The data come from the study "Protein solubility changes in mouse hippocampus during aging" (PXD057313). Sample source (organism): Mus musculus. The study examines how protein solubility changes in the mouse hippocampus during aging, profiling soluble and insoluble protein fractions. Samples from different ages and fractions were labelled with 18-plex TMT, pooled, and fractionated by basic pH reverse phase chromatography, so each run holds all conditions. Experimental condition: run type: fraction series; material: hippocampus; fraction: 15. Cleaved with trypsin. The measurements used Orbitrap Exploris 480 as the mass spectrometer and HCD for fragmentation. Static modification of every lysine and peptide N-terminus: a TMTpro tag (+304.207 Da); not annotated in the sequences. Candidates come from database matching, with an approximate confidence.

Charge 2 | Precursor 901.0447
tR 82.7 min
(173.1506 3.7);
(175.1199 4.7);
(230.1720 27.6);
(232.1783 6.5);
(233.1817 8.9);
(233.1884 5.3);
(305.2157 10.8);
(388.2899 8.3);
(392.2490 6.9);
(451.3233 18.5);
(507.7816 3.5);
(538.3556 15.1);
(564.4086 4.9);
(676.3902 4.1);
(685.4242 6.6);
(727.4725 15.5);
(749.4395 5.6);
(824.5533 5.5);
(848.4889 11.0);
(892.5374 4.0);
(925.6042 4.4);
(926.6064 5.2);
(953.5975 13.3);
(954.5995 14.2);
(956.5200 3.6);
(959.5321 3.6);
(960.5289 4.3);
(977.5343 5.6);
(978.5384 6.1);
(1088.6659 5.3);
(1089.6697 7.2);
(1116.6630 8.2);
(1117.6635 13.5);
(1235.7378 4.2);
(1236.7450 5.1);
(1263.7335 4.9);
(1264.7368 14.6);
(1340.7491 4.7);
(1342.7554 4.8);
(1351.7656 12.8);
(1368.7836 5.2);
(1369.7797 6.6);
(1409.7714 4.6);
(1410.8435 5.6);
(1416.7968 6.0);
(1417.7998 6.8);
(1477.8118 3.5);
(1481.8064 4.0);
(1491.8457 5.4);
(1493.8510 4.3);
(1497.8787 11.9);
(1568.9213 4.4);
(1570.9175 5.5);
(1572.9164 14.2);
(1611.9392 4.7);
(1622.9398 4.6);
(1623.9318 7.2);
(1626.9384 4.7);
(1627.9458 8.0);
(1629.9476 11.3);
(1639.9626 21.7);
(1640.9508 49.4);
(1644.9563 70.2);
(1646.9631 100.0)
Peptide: SKEYFSK
Reliability: 99%
Modifications: only the fixed ones
Precursor error: +8.1 ppm
Explained intensity: 22%
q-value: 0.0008
Precursor neutral mass: 1800.075 Da
Explained peaks:
(173.1506 3.7) (?);
(175.1199 4.7) (?);
(230.1720 27.6) (?);
(232.1783 6.5) (?);
(233.1817 8.9) (?);
(233.1884 5.3) (?);
(305.2157 10.8) (whole tag);
(388.2899 8.3) (?);
(392.2490 6.9) (b1);
(451.3233 18.5) (y1);
(507.7816 3.5) (?);
(538.3556 15.1) (y2);
(564.4086 4.9) (?);
(676.3902 4.1) (?);
(685.4242 6.6) (y3);
(727.4725 15.5) (?);
(749.4395 5.6) (?);
(824.5533 5.5) (b2);
(848.4889 11.0) (y4);
(892.5374 4.0) (prec-NH3 2+);
(925.6042 4.4) (a3);
(926.6064 5.2) (a3 13C);
(953.5975 13.3) (b3);
(954.5995 14.2) (b3 13C);
(956.5200 3.6) (?);
(959.5321 3.6) (?);
(960.5289 4.3) (?);
(977.5343 5.6) (y5);
(978.5384 6.1) (y5 13C);
(1088.6659 5.3) (a4);
(1089.6697 7.2) (?);
(1116.6630 8.2) (b4);
(1117.6635 13.5) (?);
(1235.7378 4.2) (a5);
(1236.7450 5.1) (a5 13C);
(1263.7335 4.9) (b5);
(1264.7368 14.6) (?);
(1340.7491 4.7) (?);
(1342.7554 4.8) (?);
(1351.7656 12.8) (?);
(1368.7836 5.2) (?);
(1369.7797 6.6) (?);
(1409.7714 4.6) (?);
(1410.8435 5.6) (?);
(1416.7968 6.0) (?);
(1417.7998 6.8) (?);
(1477.8118 3.5) (?);
(1481.8064 4.0) (?);
(1491.8457 5.4) (?);
(1493.8510 4.3) (?);
(1497.8787 11.9) (?);
(1568.9213 4.4) (?);
(1570.9175 5.5) (?);
(1572.9164 14.2) (?);
(1611.9392 4.7) (?);
(1622.9398 4.6) (?);
(1623.9318 7.2) (?);
(1626.9384 4.7) (?);
(1627.9458 8.0) (?);
(1629.9476 11.3) (?);
(1639.9626 21.7) (?);
(1640.9508 49.4) (?);
(1644.9563 70.2) (?);
(1646.9631 100.0) (?)